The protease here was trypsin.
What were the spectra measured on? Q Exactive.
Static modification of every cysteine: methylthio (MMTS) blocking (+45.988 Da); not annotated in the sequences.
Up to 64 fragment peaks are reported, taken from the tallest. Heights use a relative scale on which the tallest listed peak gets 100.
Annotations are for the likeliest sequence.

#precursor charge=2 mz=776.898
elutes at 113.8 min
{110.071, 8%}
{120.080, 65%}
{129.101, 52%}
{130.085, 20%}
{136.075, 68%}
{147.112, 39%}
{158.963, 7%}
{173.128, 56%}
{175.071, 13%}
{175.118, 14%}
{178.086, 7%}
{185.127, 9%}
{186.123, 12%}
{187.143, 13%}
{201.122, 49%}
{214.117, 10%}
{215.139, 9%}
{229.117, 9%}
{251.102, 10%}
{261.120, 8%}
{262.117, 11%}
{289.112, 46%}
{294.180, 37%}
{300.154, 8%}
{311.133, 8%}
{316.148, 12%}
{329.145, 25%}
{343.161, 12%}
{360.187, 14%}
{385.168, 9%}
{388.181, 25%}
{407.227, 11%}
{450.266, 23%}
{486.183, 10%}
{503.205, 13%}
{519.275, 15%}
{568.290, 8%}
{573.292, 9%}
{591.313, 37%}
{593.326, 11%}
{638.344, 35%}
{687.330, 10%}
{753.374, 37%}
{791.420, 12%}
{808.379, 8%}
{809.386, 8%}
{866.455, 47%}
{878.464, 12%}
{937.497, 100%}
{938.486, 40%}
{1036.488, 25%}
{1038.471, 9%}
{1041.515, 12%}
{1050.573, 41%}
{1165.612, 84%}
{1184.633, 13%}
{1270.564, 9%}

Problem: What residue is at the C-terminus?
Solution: Residue: lysine (K).

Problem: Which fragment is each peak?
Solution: 120.080 Imm-F, 129.101 y1-H2O, 130.085 y1-NH3, 147.112 y1, 175.071 b2, 185.127 internal-IA, 186.123 internal-NV-CO, 201.122 internal-DI-CO, 214.117 internal-NV, 229.117 internal-DI, 261.120 a3, 289.112 b3, 294.180 y2, 300.154 internal-DIA, 316.148 internal-IDS, 329.145 internal-NVD, 360.187 a4, 388.181 b4, 450.266 y4, 486.183 b5-NH3, 503.205 b5, 638.344 y6, 687.330 b7, 753.374 y7, 866.455 y8, 937.497 y9, 1050.573 y10, 1165.612 y11

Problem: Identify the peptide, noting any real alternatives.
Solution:
1. SSNVDIAIDSTGVFK (near certain, 99%)

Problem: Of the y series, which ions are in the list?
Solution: y1, y2, y4, y6, y7, y8, y9, y10 and y11.

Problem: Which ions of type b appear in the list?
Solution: b2, b3, b4, b5 and b7.